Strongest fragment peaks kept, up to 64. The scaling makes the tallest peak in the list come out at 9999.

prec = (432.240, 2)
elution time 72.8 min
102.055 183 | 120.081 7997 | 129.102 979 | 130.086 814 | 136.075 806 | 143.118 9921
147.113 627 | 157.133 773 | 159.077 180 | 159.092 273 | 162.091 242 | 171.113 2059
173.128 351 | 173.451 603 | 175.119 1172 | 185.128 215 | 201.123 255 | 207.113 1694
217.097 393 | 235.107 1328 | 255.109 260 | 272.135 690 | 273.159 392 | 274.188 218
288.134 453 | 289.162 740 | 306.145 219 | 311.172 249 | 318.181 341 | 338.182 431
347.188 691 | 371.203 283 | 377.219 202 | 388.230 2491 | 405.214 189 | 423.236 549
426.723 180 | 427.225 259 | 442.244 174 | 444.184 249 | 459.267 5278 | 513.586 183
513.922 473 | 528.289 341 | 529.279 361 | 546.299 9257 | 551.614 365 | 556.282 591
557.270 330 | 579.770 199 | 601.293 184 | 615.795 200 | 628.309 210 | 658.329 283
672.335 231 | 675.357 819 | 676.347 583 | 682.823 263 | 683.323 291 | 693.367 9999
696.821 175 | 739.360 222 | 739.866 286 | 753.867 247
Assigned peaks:
mz,ion
175.12,y1
289.16,y2
388.23,y3
459.27,y4
546.30,y5
693.37,y6
347.19,y6²⁺
171.11,b2
318.18,b3
405.21,b4
272.14,y2-NH3
371.20,y3-NH3
442.24,y4-NH3
528.29,y5-H2O
675.36,y6-H2O
676.35,y6-NH3
338.18,y6-H2O²⁺
672.34,b7-NH3
143.12,a2
377.22,a4
423.24,precursor-H2O²⁺
159.08,internal SA
207.11,internal FS-CO
217.10,internal FS-H2O
235.11,internal FS
288.13,internal FSA-H2O
306.15,internal FSA
120.08,Imm-F
Peptide: GIFSAVNR (confidence 0.99)
Modified residues: none
Chemical formula: C38H62N12O11
Theoretical neutral mass: 862.4661 Da
Matched intensity: 82%
Cleavages seen: 6 of 7
Measured neutral mass: 862.465 Da

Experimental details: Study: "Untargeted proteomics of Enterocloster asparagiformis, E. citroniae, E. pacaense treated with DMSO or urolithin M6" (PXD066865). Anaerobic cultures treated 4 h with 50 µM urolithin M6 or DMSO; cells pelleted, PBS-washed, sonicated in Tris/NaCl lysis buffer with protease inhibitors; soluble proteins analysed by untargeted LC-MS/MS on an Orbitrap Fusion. Experimental condition: material: cell lysate; treatment: vehicle (DMSO); time: 4 h. The digesting enzyme was trypsin. Instrument of acquisition: Orbitrap Fusion.